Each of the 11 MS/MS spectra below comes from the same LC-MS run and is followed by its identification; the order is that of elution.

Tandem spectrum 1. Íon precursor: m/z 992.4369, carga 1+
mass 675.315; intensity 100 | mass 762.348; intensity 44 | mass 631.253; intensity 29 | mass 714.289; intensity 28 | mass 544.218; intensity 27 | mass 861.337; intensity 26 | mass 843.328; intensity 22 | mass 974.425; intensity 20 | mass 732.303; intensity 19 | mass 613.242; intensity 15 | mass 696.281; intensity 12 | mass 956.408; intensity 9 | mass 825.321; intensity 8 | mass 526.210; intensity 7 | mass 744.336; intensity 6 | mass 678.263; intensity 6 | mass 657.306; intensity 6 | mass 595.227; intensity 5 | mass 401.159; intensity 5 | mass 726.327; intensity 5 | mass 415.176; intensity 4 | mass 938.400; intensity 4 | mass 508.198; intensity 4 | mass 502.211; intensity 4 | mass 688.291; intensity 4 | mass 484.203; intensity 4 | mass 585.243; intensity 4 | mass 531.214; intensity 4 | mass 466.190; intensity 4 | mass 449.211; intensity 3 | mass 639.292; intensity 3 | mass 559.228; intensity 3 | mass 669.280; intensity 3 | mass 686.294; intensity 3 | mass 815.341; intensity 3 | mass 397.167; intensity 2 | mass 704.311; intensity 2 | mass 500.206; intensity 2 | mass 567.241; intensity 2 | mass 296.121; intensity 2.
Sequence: TESPESTEL
Confidence: 0.99
Also possible: none close
Precursor mass error: -5.0 ppm
Matched intensity: 79%
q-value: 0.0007
Species: Homo sapiens
Observed mass: 991.430 Da
Peak identities:
- 397.167: b4-H2O
- 401.159: SPES internal
- 415.176: b4
- 449.211: y4
- 526.210: b5-H2O
- 544.218: b5
- 613.242: b6-H2O
- 631.253: b6
- 657.306: y6-H2O
- 675.315: y6
- 704.311: a7
- 714.289: b7-H2O
- 732.303: b7
- 744.336: y7-H2O
- 762.348: y7
- 843.328: b8-H2O
- 861.337: b8
- 974.425: parent-H2O

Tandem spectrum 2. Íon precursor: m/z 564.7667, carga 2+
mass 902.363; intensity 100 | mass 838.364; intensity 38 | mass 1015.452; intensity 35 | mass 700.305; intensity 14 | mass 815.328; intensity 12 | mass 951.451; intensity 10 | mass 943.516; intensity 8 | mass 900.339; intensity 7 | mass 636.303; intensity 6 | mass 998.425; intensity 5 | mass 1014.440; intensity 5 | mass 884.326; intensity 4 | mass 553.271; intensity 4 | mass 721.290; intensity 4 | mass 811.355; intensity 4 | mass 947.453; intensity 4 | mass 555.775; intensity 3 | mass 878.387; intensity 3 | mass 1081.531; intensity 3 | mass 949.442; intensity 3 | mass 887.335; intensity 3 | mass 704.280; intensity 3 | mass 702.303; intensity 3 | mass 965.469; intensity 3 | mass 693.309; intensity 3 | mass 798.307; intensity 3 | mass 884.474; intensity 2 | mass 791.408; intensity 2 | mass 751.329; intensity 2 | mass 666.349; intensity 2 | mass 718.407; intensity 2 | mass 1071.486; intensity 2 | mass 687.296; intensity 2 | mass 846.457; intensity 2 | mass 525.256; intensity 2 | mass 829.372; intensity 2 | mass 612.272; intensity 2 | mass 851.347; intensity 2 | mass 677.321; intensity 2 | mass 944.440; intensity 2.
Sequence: ILSDM(+15.99)RSQY
Confidence: 0.99
Also possible: none close
Precursor mass error: -8.2 ppm
Matched intensity: 73%
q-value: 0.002
Species: Homo sapiens
Observed mass: 1127.519 Da
Peak identities:
- 553.271: y4
- 636.303: y5-CH4SO
- 700.305: y5
- 751.329: y6-CH4SO
- 798.307: y6-NH3
- 815.328: y6
- 838.364: y7-CH4SO
- 902.363: y7
- 947.453: b8
- 951.451: y8-CH4SO
- 998.425: y8-NH3
- 1015.452: y8

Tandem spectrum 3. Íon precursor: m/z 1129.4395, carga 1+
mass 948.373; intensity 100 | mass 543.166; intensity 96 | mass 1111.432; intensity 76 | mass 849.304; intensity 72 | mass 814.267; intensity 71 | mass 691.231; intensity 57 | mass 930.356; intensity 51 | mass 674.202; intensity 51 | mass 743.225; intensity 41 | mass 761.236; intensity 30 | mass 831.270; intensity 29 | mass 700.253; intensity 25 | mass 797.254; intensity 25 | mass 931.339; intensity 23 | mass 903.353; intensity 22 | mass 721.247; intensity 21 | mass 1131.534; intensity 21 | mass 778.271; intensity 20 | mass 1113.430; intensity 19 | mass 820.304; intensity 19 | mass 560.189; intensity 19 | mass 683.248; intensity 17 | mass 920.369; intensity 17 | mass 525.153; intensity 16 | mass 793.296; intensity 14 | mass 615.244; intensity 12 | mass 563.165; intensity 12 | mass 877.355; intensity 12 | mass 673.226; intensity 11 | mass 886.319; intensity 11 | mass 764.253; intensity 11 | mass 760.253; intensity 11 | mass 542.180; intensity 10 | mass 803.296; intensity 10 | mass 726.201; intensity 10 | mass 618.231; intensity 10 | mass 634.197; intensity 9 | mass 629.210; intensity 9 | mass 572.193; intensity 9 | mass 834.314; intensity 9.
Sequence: QSDNDMSAVY
Confidence: 0.99
Also possible: none close
Precursor mass error: -6.3 ppm
Matched intensity: 61%
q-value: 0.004
Species: Homo sapiens
Observed mass: 1128.432 Da
Peak identities:
- 542.180: b5-H2O
- 543.166: b5-NH3
- 560.189: b5
- 673.226: b6-H2O
- 674.202: b6-NH3
- 691.231: b6
- 760.253: b7-H2O
- 761.236: b7-NH3
- 778.271: b7
- 831.270: b8-H2O
- 849.304: b8
- 920.369: a9
- 930.356: b9-H2O
- 931.339: b9-NH3
- 948.373: b9
- 1111.432: parent-H2O

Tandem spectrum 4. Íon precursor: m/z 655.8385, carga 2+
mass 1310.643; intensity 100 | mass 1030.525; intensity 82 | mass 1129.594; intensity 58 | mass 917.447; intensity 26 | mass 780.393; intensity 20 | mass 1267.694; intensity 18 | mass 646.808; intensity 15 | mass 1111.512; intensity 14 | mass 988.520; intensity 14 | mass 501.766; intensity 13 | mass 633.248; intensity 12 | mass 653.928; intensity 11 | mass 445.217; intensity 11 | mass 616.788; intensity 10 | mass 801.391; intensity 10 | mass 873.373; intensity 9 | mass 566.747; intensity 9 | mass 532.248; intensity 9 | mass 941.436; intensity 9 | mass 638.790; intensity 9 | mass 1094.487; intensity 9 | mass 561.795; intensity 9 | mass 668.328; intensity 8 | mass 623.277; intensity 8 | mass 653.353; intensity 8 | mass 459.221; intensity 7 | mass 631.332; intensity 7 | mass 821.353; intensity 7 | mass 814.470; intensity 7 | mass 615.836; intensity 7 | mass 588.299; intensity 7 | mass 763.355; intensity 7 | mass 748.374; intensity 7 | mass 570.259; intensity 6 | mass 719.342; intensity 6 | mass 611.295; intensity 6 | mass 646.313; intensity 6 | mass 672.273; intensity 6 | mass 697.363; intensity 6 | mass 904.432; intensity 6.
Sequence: KTFSQTSHLVY
Confidence: 0.90
Also possible: none close
Precursor mass error: -3.2 ppm
Matched intensity: 35%
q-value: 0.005
Species: Homo sapiens
Observed mass: 1309.662 Da
Peak identities:
- 459.221: b8²⁺
- 532.248: y9-H2O²⁺
- 763.355: b7-NH3
- 780.393: b7
- 917.447: b8
- 1030.525: b9
- 1129.594: b10

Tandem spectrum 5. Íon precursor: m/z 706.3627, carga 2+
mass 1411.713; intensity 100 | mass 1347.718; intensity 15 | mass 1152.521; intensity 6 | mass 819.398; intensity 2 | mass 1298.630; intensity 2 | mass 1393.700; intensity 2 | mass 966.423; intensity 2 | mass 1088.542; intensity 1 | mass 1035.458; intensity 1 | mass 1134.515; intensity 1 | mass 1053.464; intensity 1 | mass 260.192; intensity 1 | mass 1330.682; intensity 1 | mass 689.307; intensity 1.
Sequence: REYQELM(+15.99)SVKL
Confidence: 0.90
Also possible: none close
Precursor mass error: -4.9 ppm
Matched intensity: 85%
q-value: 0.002
Observed mass: 1410.711 Da
Peak identities:
- 260.192: y2
- 689.307: b5-NH3
- 819.398: b6
- 966.423: b7
- 1035.458: b8-H2O
- 1053.464: b8
- 1134.515: b9-H2O
- 1152.521: b9
- 1411.713: parent

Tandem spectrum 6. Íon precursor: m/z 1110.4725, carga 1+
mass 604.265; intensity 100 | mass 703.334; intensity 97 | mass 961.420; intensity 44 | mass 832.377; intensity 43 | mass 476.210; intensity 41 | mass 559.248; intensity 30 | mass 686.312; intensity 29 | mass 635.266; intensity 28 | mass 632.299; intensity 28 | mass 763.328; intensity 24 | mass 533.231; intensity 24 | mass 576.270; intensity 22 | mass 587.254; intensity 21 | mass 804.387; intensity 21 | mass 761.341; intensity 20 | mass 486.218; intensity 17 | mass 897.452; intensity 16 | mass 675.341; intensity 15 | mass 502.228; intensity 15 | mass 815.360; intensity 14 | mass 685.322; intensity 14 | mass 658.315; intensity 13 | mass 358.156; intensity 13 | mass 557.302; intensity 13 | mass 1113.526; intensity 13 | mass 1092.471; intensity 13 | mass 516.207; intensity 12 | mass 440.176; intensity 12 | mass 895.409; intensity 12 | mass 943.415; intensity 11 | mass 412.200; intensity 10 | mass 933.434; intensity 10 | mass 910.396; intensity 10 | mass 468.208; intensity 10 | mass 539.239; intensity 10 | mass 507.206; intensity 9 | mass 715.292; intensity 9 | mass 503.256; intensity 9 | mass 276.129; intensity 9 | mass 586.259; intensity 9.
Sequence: AEFQGAVEEM
Confidence: 0.99
Also possible: none close
Precursor mass error: -4.2 ppm
Matched intensity: 69%
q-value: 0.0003
Species: Homo sapiens
Observed mass: 1109.465 Da
Peak identities:
- 276.129: FQ internal
- 358.156: VEE internal
- 476.210: b4
- 507.206: y4
- 516.207: b5-NH3
- 533.231: b5
- 576.270: a6
- 586.259: b6-H2O
- 604.265: b6
- 635.266: y6
- 675.341: a7
- 685.322: b7-H2O
- 686.312: b7-NH3
- 703.334: b7
- 763.328: y7
- 804.387: a8
- 815.360: b8-NH3
- 832.377: b8
- 910.396: y8
- 933.434: a9
- 943.415: b9-H2O
- 961.420: b9

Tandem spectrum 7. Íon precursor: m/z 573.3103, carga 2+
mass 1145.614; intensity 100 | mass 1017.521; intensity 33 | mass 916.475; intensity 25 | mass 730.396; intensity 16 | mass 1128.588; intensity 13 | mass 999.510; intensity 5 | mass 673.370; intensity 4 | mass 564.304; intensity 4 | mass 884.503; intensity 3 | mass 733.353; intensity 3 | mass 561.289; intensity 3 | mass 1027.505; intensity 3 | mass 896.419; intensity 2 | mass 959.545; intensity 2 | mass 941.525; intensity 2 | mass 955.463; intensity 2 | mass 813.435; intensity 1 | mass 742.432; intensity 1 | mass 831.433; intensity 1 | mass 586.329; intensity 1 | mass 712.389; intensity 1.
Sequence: KTWGLRAAGW
Confidence: 0.99
Also possible: none close
Precursor mass error: -7.1 ppm
Matched intensity: 86%
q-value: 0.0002
Species: Homo sapiens
Observed mass: 1144.606 Da
Peak identities:
- 564.304: parent-H2O²⁺
- 586.329: b5
- 673.370: y6
- 730.396: y7
- 742.432: b6
- 884.503: b8
- 916.475: y8
- 941.525: b9
- 999.510: y9-H2O
- 1017.521: y9
- 1145.614: parent

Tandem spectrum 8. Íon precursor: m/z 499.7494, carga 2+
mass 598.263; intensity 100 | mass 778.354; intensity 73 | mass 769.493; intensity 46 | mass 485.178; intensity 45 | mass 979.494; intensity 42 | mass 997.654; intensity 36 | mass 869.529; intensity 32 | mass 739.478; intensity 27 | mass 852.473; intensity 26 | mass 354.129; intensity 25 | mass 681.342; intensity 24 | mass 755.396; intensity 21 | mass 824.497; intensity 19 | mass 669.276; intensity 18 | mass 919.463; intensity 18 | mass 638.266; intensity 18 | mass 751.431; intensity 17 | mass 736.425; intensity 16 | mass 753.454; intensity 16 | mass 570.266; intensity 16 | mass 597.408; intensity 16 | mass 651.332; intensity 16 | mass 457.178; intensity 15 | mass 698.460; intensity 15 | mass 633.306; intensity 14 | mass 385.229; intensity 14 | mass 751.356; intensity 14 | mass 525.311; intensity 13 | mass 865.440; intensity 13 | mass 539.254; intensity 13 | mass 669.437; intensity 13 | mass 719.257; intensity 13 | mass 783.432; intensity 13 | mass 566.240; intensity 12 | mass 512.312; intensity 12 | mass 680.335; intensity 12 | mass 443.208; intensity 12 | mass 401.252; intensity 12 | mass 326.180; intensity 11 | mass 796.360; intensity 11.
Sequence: SEHMLPTAL
Confidence: 0.99
Also possible: none close
Precursor mass error: -6.0 ppm
Matched intensity: 29%
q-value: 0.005
Species: Homo sapiens
Observed mass: 997.484 Da
Peak identities:
- 457.178: a4
- 485.178: b4
- 570.266: a5
- 598.263: b5
- 778.354: b7-H2O
- 796.360: b7

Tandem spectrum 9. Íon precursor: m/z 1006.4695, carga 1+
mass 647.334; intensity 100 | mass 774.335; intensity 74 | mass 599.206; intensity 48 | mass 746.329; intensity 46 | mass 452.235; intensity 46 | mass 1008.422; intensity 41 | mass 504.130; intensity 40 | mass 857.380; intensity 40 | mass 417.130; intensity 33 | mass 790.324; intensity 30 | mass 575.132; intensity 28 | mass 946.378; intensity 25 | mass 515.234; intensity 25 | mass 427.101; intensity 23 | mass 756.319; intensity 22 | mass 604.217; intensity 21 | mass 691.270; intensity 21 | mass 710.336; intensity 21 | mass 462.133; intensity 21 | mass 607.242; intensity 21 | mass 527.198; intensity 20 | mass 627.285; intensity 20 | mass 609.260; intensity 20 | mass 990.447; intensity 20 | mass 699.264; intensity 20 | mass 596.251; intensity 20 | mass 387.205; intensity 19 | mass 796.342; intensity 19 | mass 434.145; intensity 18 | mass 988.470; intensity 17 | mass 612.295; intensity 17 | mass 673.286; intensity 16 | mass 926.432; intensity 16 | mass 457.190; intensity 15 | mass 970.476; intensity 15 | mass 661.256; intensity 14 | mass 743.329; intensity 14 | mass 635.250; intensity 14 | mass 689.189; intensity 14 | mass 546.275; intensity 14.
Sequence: TEEPM(+15.99)GITL
Confidence: 0.99
Also possible: none close
Precursor mass error: -6.6 ppm
Matched intensity: 35%
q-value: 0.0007
Species: Homo sapiens
Observed mass: 1005.462 Da
Peak identities:
- 457.190: b4
- 604.217: b5
- 647.334: y6
- 661.256: b6
- 710.336: b7-CH4SO
- 746.329: a7
- 756.319: b7-H2O
- 774.335: b7
- 857.380: b8-H2O
- 988.470: parent-H2O

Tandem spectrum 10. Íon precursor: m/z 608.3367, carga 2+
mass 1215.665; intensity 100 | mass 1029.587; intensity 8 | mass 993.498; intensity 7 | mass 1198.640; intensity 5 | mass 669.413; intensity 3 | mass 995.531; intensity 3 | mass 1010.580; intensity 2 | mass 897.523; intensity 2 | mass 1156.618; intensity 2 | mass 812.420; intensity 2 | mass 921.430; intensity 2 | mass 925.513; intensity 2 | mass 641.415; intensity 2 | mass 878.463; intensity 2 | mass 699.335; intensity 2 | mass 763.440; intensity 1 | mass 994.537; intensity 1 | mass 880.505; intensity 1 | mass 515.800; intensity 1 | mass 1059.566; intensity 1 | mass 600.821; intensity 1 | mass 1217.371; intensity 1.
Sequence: RIFRLPNNW
Confidence: 0.90
Also possible: none close
Precursor mass error: -6.9 ppm
Matched intensity: 72%
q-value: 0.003
Species: Homo sapiens
Observed mass: 1214.659 Da
Peak identities:
- 669.413: b5-NH3
- 880.505: b7-NH3
- 897.523: b7
- 994.537: b8-NH3
- 1059.566: y8
- 1215.665: parent

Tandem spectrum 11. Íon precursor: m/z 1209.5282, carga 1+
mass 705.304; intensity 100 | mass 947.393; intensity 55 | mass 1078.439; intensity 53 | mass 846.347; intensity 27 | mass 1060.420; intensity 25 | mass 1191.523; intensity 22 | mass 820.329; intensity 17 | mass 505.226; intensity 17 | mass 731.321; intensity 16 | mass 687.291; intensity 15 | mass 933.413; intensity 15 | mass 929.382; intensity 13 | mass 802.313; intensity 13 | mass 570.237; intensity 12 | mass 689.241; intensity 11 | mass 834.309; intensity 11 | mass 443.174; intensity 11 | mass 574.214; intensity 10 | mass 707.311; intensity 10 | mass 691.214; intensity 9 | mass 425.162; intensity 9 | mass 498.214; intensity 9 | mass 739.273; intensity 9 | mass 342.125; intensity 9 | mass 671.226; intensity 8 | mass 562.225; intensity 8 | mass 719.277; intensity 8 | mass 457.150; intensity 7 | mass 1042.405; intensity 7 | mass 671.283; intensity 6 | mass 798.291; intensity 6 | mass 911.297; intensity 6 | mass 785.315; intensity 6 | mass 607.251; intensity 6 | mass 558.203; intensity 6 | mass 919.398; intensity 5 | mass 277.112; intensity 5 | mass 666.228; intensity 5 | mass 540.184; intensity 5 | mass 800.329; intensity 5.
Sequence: FELDPEDTML
Confidence: 0.99
Also possible: none close
Precursor mass error: -5.1 ppm
Matched intensity: 73%
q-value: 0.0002
Species: Homo sapiens
Observed mass: 1208.521 Da
Peak identities:
- 277.112: b2
- 342.125: DPE internal
- 443.174: PEDT internal
- 457.150: DPED internal
- 505.226: b4
- 574.214: PEDTM internal
- 687.291: y6-H2O
- 705.304: y6
- 731.321: b6
- 802.313: y7-H2O
- 820.329: y7
- 846.347: b7
- 919.398: a8
- 929.382: b8-H2O
- 933.413: y8
- 947.393: b8
- 1060.420: b9-H2O
- 1078.439: b9
- 1191.523: parent-H2O

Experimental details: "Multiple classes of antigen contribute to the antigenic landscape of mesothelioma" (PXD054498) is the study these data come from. The sample comes from Homo sapiens. The sample: material: pleural effusion cells; clinical group: epithelioid malignant pleural mesothelioma; extract: HLA class I peptides (W6/32 immunoprecipitation). Protease: none. Spectrometer: Bruker Daltonics timsTOF series.